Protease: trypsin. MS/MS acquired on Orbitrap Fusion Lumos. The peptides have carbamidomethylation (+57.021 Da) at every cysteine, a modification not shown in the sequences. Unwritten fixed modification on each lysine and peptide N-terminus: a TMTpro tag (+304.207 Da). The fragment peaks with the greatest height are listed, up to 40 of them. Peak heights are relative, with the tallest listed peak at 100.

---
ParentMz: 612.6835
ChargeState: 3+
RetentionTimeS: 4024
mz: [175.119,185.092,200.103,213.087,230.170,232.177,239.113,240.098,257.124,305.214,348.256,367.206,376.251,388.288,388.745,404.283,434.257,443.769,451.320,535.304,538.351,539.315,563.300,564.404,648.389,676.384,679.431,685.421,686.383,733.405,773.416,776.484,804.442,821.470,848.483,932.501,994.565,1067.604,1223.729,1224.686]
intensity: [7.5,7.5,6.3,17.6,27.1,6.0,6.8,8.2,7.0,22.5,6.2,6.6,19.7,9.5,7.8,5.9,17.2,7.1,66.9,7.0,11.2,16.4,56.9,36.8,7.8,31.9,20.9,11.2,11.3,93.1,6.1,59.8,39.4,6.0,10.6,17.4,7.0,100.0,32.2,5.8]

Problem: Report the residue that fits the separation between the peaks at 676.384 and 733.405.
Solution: The spacing comes out at 57.021. That corresponds to glycine (G), residue mass 57.021.

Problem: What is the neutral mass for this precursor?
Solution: Evaluating 3 × (m/z − 1.00728) gives 1835.029 Da.

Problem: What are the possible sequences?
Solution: {"EELGAQQPDLK": "99%"}

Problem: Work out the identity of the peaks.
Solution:
internal PD-28 185.09
internal AQ 200.10
internal PD 213.09
internal QQ 257.12
whole tag 305.21
y4^2 388.75
b1 434.26
y5-18^2 443.77
y1 451.32
a2 535.30
b2 563.30
y2 564.40
a3 648.39
b3 676.38
y3 679.43
b4 733.41
y4 776.48
b5 804.44
b6 932.50

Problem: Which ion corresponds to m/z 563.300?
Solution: What appears at m/z 563.300 is b2, namely the first 2 residues (EE), charge 1+.

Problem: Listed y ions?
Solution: y1, y2, y3 and y4.